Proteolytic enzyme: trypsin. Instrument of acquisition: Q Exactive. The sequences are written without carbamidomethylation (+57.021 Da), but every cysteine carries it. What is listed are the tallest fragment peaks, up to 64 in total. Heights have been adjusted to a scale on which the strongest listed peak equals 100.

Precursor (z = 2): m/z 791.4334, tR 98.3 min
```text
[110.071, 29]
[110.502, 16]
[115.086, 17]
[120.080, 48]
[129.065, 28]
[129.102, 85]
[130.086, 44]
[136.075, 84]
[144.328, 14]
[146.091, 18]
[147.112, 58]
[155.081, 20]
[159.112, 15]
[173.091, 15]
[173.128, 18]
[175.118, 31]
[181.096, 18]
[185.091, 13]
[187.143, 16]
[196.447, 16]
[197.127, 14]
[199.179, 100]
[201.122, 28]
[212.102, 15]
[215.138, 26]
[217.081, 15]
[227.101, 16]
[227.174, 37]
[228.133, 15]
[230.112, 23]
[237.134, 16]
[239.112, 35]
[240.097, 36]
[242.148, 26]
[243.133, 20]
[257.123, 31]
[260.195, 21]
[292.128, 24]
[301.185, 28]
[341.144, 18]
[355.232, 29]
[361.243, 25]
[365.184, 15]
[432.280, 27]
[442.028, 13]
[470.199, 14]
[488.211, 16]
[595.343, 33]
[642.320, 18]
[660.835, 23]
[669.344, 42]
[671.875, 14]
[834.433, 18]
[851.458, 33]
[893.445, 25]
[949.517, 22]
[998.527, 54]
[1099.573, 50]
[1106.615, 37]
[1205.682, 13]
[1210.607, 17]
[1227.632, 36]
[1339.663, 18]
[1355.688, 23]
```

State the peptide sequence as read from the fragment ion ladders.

With a charge of 2+, the precursor at m/z 791.4334 amounts to 1580.852 Da as a neutral molecule.

Beginning at water plus a proton (19.018), read the y ions from the C-terminus:
y1 147.112: +128.094 = K
y2 260.195: +113.083 = L/I
y3 361.243: +101.048 = T
y4 432.280: +71.037 = A
y5 595.343: +163.063 = Y
y7 851.458: +256.115 = a gap consistent with Q + Q
y8 998.527: +147.069 = F
y9 1099.573: +101.046 = T
y10 1227.632: +128.059 = Q
y11 1355.688: +128.056 = Q
What remains between the final y ion and the whole peptide (MH+)? 226.17 = a gap consistent with L/I + L/I

b series, reading in from the N-terminus, initial value a proton (1.007):
b2 227.174: +226.167 = a gap consistent with L/I + L/I
b3 355.232: +128.058 = Q

From these steps alone: [226.167]QQTF[256.115]YATLK. Any L could be I.

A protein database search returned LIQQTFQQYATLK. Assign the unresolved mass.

226.167 = LI (calculated 226.168)
256.115 = QQ (calculated 256.117)
Total: 1580.856 Da calculated, 1580.852 Da from the precursor.

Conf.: high, 99%
Matched peaks:
147.112	y1
260.195	y2
361.243	y3
432.280	y4
595.343	y5
851.458	y7
998.527	y8
1099.573	y9
1227.632	y10
1355.688	y11
227.174	b2
355.232	b3
129.102	y1-H2O
130.086	y1-NH3
834.433	y7-NH3
1210.607	y10-NH3
669.344	y11-H2O++
199.179	a2
155.081	int AT-H2O
173.091	int AT
187.143	int TL-CO
197.127	int TL-H2O
212.102	int QT-H2O
215.138	int TL
230.112	int QT
242.148	int IQ
257.123	int QQ
292.128	int QY
120.080	immonium F
136.075	immonium Y